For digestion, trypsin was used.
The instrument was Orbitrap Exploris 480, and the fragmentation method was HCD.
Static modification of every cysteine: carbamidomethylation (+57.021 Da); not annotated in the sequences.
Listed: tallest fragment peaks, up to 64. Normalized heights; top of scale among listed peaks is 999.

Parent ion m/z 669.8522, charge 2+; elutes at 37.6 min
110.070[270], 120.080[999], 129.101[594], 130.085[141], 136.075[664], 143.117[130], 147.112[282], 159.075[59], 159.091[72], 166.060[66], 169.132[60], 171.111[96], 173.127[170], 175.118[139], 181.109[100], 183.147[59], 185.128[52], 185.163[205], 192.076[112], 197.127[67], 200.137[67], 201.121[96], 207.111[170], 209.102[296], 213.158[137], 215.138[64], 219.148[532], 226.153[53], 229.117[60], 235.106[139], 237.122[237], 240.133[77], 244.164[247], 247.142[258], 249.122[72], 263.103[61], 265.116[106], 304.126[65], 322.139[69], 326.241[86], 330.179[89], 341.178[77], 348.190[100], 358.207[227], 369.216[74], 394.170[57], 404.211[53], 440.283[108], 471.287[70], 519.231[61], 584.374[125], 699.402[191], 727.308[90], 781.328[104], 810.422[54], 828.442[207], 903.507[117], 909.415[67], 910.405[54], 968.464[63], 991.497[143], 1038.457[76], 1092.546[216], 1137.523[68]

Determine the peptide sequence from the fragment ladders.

The precursor has m/z 669.8522 and charge 2+, which gives a neutral mass of 1337.690 Da.

The y-ion series, read from the C-terminus, with a start of 19.018 (water plus a proton):
y1 147.112: +128.094 = K
y2 244.164: +97.052 = P
y3 358.207: +114.043 = N
y4 471.287: +113.080 = L/I
y5 584.374: +113.087 = L/I
y6 699.402: +115.028 = tentatively D
y7 828.442: +129.040 = E
y8 991.497: +163.055 = Y
y9 1092.546: +101.049 = T
Whole peptide (MH+) minus the last y ion: 246.15 = a mass that would fit F + V

Here is the b series, read from the N-terminus and starting from a proton (1.007):
b2 247.142: +246.135 = a mass that would fit F + V
b3 348.190: +101.048 = T

Reading, N- to C-terminus: (246.135 Da)TYE(115.028 Da)LLNPK (unresolved stretches are given as masses). Any L could be I.

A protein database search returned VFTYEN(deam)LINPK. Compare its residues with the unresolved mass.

246.135 = VF (calculated 246.137)
115.028 = N(deam) (calculated 115.027)
Peptide mass: 1337.687 Da (calculated).

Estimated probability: 99%
Fragment ions: imm(F) 120.080, y1-H2O 129.101, y1-NH3 130.085, imm(Y) 136.075, y1 147.112, internal-N(deam)L-CO 201.121, a2 219.148, y2-H2O 226.153, internal-N(deam)L 229.117, internal-TY-CO 237.122, y2 244.164, b2 247.142, internal-FT 249.122, internal-TY 265.116, b3-H2O 330.179, y3-NH3 341.178, b3 348.190, y3 358.207, y4 471.287, y5 584.374, y6 699.402, y7-H2O 810.422, y7 828.442, y8 991.497, y9 1092.546